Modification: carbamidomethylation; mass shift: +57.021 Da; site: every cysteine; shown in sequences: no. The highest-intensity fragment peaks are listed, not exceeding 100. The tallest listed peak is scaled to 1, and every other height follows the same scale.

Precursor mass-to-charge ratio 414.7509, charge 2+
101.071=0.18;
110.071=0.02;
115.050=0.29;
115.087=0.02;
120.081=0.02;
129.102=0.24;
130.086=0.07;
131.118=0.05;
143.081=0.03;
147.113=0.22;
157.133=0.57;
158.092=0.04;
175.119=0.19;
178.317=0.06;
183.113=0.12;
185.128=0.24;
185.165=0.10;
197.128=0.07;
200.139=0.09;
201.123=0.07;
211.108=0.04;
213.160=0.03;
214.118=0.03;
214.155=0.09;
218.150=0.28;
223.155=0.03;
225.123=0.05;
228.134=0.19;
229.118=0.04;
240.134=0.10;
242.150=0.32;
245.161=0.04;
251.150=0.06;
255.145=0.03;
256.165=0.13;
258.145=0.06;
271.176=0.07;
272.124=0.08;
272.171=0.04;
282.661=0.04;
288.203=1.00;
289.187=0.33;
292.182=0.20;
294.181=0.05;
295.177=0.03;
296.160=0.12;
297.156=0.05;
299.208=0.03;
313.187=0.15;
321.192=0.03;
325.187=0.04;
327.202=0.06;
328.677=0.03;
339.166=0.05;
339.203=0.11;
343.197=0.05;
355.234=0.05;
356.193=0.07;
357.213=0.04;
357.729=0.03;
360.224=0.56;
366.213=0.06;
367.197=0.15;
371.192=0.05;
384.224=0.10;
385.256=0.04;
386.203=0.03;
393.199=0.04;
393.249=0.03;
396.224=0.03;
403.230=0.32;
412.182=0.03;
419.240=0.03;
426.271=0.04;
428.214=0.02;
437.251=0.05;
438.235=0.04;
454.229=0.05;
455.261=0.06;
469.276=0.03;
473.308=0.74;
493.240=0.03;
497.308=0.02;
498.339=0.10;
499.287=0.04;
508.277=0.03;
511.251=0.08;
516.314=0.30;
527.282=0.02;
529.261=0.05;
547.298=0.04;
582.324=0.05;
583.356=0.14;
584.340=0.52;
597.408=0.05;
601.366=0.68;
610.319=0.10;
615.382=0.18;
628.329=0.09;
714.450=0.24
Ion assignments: y1 (175.119), y2 (288.203), y3 (403.230), y5 (601.366), y6 (714.450), y6++ (357.729), b2 (228.134), b3 (327.202), b4 (426.271), y1-NH3 (158.092), y2-NH3 (271.176), y3-NH3 (386.203), y5-H2O (583.356), y5-NH3 (584.340), y5-H2O++ (292.182), b2-NH3 (211.108), a2 (200.139), a3 (299.208)
Candidates, best first: {"NIVVDLR": "very strong"}
Modifications: none | Molecular formula: C36H65N11O11 | Calculated mass: 827.4865 Da | Error: +0.9 ppm | Share of listed intensity explained: 32% | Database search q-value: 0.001 | Observed mass: 827.487 Da | Order not fixed by the main ion series: none
Likely co-fragmented peptide: EKVDGVVIDLR, charge 3, m/z 414.91; its peaks: b2 (258.145), b3 (357.213), y4 (516.314), b5 (529.261), y5 (615.382), b6 (628.329)

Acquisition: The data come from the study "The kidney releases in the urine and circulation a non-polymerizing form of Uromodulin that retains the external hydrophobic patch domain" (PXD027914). Sample details: organism: Homo sapiens; method: Orbitrap Fusion Lumos, trypsin digest, EThcD. Digestion: trypsin. Method used for fragmentation: HCD.